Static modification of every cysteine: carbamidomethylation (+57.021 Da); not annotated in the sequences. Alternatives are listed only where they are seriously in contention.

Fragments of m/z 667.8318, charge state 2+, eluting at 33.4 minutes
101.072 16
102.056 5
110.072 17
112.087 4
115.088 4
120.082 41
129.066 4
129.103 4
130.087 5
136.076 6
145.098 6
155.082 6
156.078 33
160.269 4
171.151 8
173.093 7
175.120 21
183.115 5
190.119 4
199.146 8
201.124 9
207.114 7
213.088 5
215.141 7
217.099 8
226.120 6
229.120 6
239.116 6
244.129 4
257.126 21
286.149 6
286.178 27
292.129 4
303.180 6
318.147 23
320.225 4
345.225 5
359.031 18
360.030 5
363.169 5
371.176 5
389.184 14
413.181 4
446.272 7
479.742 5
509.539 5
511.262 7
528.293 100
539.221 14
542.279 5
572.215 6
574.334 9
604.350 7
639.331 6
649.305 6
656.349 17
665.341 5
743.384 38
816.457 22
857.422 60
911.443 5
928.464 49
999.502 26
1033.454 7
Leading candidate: FSTAANSQPQQR (prob. 0.99)
Theoretical neutral mass: 1333.6375 Da
Precursor error: +8.7 ppm
Cleavages seen: 8 of 11
Protein: Nuclear receptor coactivator 5 (NCOA5, Q9HCD5)
Position in protein: 465-476
Taxon: Homo sapiens
Precursor neutral mass: 1333.649 Da
Order taken from the database: F1-T3, P9-Q10
Assignments:
- imm(Q), 101.072
- imm(R-NH3), 112.087
- imm(F), 120.082
- internal TA-CO, 145.098
- internal TA-H2O, 155.082
- internal TA, 173.093
- y1, 175.120
- a2, 207.114
- b2-H2O, 217.099
- internal QP, 226.120
- internal TAA, 244.129
- internal QQ, 257.126
- y2-NH3, 286.149
- y2, 303.180
- b3-H2O, 318.147
- b4-H2O, 389.184
- y4-NH3, 511.262
- y4, 528.293
- y5-NH3, 639.331
- y5, 656.349
- y6, 743.384
- y7, 857.422
- y8-NH3, 911.443
- y8, 928.464
- y9, 999.502

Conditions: Derived from Homo sapiens. Sample conditions: method: Q Exactive, LC-MS/MS. Ion dissociation was performed by HCD.